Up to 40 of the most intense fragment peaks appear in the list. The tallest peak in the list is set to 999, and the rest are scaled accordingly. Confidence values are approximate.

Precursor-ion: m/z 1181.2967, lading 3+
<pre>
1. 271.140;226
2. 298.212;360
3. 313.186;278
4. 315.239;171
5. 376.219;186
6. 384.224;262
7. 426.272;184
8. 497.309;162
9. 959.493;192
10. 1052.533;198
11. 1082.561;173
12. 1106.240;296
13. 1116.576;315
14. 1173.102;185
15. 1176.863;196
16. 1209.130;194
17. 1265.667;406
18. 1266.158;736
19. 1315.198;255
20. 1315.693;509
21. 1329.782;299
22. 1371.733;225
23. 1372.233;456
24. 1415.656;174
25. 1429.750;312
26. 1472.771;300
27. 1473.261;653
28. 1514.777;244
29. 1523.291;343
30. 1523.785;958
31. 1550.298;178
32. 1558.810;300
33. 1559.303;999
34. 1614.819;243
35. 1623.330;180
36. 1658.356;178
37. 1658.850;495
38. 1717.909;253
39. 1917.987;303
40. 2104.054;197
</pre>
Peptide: ILAQATSDLVNAIKADAEGESDLENSRKLLSAAK 90%
Mods: none; Formula: C150H257N43O55; Calculated mass: 3540.8635 Da; Precursor error: +1.3 ppm; From protein: Talin-1 (TLN1, Q9Y490); Taxon: Homo sapiens; Observed mass: 3540.868 Da
Ions assigned:
1559.303 → y30²⁺ isotope
1523.785 → y29²⁺ isotope
1266.158 → y24²⁺ isotope
1473.261 → y28²⁺ isotope
1315.693 → y25²⁺ isotope
1658.850 → y32²⁺ isotope
1372.233 → y26²⁺ isotope
1265.667 → y24²⁺
298.212 → b3
1523.291 → y29²⁺
1116.576 → y21²⁺
1917.987 → y18
1472.771 → y28²⁺
1558.810 → y30²⁺
1329.782 → y12
313.186 → LAQ internal
384.224 → LAQA internal
1315.198 → y25²⁺
1717.909 → y16
1514.777 → y29-NH3²⁺
271.140 → AQA internal
1371.733 → y26²⁺
1052.533 → y20²⁺
2104.054 → y20
959.493 → y18²⁺
376.219 → y4
426.272 → b4
1550.298 → y30-NH3²⁺
1658.356 → y32²⁺
497.309 → b5

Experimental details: The biological material was derived from Homo sapiens. Conditions of this sample: clinical group: rheumatoid arthritis; material: CD14+ monocytes; method: LC-MS/MS Q Exactive. Peptides were produced with trypsin as the protease. Fragmented by HCD.